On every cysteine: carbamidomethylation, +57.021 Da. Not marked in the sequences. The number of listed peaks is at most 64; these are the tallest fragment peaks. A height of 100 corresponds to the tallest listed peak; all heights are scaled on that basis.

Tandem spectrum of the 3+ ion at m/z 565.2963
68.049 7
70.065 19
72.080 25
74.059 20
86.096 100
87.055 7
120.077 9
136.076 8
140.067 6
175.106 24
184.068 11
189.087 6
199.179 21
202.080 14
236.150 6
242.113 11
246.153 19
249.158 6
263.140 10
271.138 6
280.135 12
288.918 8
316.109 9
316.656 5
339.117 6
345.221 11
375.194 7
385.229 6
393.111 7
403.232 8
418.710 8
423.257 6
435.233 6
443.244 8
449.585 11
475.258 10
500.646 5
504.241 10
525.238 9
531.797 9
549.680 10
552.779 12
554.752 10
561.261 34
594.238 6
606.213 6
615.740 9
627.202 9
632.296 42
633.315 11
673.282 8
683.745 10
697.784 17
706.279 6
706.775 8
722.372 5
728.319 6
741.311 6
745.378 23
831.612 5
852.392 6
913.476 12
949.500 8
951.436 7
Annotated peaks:
immonium V: 72.080
a1: 74.059
immonium L/I: 86.096
immonium N: 87.055
immonium Y: 136.076
a2: 175.106
int. NS: 202.080
b3-H2O: 242.113
y2: 246.153
int. YV: 263.140
y6++: 316.656
y3: 375.194
y4: 504.241
y5: 561.261
y6: 632.296
y7: 745.378
b9: 949.500
Best candidate: TTGLYVNSLLAGEEAR, 90%
PTMs: none; Formula: C73H120N20O26; Calculated mass: 1692.8683 Da; Error: -0.7 ppm; Bonds covered: 6 of 15; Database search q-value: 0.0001

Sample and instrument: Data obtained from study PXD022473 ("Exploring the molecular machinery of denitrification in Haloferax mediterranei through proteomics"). Taxon: Haloferax mediterranei ATCC 33500. Sample details: strain: R-4 (ATCC 33500); material: membrane fraction (detergent micelles); genotype: wild type; treatment: anaerobic with 50 mM nitrate (denitrifying); time: 6 days anaerobic incubation; medium: 20% salt water with 0.5% yeast extract; extract: Triton X-100 solubilised membrane proteins; method: reversed-phase peptide LC, positive ESI QTOF, Auto MS/MS. The protein sample was treated with trypsin for digestion. The peptide ions were fragmented by CID.